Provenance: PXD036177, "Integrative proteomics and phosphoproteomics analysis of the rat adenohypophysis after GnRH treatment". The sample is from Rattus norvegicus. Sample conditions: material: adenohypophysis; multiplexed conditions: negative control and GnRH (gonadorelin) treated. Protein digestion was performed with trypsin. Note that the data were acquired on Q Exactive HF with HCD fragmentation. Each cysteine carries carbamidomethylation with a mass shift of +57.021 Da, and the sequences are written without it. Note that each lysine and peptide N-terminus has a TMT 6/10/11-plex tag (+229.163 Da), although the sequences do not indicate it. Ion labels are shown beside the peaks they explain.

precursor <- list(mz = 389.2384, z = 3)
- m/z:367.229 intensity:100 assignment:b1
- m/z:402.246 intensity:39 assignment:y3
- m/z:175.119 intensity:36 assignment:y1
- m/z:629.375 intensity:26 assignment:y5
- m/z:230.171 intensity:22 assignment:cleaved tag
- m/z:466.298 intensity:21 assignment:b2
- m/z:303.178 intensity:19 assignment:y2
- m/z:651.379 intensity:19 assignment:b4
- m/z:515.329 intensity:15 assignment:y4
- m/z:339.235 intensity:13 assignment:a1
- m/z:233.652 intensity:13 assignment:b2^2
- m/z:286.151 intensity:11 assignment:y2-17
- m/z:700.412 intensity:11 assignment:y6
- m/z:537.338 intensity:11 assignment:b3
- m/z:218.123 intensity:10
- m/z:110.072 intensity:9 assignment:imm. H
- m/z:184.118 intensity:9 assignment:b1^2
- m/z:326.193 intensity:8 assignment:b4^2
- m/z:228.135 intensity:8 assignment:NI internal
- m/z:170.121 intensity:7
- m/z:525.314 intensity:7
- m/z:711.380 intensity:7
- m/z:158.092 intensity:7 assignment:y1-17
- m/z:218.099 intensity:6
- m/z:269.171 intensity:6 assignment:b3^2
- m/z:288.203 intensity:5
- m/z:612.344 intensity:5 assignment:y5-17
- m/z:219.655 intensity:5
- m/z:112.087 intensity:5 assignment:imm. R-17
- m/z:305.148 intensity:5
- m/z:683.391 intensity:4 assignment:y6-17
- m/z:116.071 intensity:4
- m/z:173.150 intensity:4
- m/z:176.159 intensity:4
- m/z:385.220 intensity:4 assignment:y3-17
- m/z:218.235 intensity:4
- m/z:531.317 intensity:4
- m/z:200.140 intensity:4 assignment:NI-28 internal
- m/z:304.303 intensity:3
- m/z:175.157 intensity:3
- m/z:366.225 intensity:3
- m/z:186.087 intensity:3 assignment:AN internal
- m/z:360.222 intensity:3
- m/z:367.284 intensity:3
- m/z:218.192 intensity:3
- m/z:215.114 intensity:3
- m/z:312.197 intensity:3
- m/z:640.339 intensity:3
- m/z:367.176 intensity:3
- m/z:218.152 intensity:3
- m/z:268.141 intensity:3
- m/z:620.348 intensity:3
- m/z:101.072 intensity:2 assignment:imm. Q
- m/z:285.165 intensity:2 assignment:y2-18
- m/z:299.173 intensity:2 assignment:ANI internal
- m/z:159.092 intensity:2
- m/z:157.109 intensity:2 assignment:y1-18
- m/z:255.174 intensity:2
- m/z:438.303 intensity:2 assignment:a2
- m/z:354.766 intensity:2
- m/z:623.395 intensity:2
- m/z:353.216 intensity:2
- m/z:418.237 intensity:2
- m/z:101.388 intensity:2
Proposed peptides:
  HVANIVQR [0.99]
Modified residues: only the fixed ones
Precursor error: +0.3 ppm
Intensity explained: 78%
Bonds covered: 7 of 7
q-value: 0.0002
Order taken from the database: none